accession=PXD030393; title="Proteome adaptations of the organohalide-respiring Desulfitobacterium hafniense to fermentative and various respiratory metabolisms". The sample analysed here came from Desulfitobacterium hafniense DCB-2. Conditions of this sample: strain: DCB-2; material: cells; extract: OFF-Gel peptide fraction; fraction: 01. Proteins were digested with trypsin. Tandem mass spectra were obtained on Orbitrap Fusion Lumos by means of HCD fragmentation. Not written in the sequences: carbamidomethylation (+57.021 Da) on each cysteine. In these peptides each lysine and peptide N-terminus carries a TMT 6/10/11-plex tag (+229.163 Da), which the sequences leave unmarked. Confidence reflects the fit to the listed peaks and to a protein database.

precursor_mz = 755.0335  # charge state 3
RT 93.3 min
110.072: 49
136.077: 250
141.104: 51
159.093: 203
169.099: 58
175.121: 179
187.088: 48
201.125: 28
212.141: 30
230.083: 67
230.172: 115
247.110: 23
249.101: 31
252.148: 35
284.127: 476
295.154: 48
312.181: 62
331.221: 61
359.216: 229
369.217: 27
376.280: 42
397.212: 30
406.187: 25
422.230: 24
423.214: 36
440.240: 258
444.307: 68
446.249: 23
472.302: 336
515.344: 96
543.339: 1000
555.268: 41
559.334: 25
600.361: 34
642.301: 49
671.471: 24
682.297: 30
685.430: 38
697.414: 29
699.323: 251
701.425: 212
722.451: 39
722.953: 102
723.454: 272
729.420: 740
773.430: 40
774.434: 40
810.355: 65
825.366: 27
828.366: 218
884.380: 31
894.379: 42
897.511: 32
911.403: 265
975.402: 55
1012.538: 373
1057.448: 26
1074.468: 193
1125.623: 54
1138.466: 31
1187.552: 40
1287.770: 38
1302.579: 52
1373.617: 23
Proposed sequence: ELAWPADLYM(ox)EGSDQHR [firm, 99%]
Mods: oxidation on M10
Elemental formula: C96[13C]4H148N25[15N]O32S
Monoisotopic mass: 2262.0578 Da
Matched intensity: 84%
Protein match: Isoleucine--tRNA ligase (ileS, B8FT35)
Location: 543-559
Taxon: Desulfitobacterium hafniense
Precursor neutral mass: 2262.079 Da
Order taken from the database: P5-A6
Peak assignments: imm H = 110.072; imm Y = 136.077; internal-PA-CO = 141.104; imm W = 159.093; internal-PA = 169.099; y1 = 175.121; whole tag = 230.172; internal-PAD = 284.127; y2-NH3 = 295.154; y2 = 312.181; a1 = 331.221; b1 = 359.216; internal-PADL = 397.212; y3-H2O = 422.230; y3-NH3 = 423.214; y3 = 440.240; a2 = 444.307; b2 = 472.302; a3 = 515.344; b3 = 543.339; y4 = 555.268; y5 = 642.301; y6-NH3 = 682.297; y6 = 699.323; a4 = 701.425; b4 = 729.420; y7-H2O = 810.355; y7 = 828.366; b6 = 897.511; y8-CH4SO = 911.403; y8 = 975.402; b7 = 1012.538; y9-CH4SO = 1074.468; b8 = 1125.623; y9 = 1138.466; y10-CH4SO = 1187.552; y11-CH4SO = 1302.579; y12-CH4SO = 1373.617